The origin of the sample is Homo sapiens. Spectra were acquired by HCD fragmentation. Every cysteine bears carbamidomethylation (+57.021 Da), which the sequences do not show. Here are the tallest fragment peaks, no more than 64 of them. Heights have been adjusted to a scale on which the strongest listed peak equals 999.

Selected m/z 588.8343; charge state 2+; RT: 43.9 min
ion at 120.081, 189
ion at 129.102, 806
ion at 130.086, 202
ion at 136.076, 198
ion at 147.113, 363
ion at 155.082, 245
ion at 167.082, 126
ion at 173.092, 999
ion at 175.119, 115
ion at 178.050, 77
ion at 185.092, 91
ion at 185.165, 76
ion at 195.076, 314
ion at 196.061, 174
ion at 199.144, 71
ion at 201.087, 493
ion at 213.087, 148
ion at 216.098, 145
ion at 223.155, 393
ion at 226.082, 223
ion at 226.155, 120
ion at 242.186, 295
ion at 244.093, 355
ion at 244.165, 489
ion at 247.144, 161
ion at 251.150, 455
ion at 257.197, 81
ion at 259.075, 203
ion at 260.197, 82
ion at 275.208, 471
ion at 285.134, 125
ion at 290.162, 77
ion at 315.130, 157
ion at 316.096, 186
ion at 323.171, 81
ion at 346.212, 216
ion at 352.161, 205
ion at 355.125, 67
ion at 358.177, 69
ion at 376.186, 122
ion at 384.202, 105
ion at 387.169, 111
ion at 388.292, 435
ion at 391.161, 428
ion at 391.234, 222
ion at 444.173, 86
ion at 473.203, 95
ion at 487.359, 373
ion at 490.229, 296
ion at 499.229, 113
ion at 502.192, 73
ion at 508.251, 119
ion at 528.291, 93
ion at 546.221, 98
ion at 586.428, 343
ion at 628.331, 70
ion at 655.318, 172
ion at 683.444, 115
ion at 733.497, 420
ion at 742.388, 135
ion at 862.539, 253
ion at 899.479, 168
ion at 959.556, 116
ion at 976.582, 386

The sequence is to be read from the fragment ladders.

Converting the precursor at m/z 588.8343 (2+) to neutral mass gives 1175.654 Da.

y series (read from the C-terminus; start 19.018, water plus a proton):
y1 147.113: +128.095 = K
y2 275.208: +128.095 = K
y3 388.292: +113.084 = L/I
y4 487.359: +99.067 = V
y5 586.428: +99.069 = V
y6 733.497: +147.069 = F
y7 862.539: +129.042 = E
y8 976.582: +114.043 = N
From the last y ion to the intact peptide (MH+): 200.08 = possibly A + E (order not shown)

b ions: N-terminus first, starting mass one proton (1.007):
b2 201.087: +200.080 = possibly A + E (order not shown)
b3 315.130: +114.043 = N
b4 444.173: +129.043 = E

Result: {200.080}NEFVVLKK, incomplete where a mass is shown. Any L could be I.

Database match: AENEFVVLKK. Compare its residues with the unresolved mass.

Gap 200.080 -> AE (200.080)
Total: 1175.655 Da calculated, 1175.654 Da from the precursor.

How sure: 99%
Assignments: 147.113 y1 | 275.208 y2 | 388.292 y3 | 487.359 y4 | 586.428 y5 | 733.497 y6 | 862.539 y7 | 976.582 y8 | 201.087 b2 | 315.130 b3 | 444.173 b4 | 129.102 y1-H2O | 130.086 y1-NH3 | 257.197 y2-H2O | 959.556 y8-NH3 | 173.092 a2 | 346.212 int(FVV) | 358.177 int(EFV-H2O) | 376.186 int(EFV) | 391.161 int(NEF) | 490.229 int(NEFV) | 120.081 imm F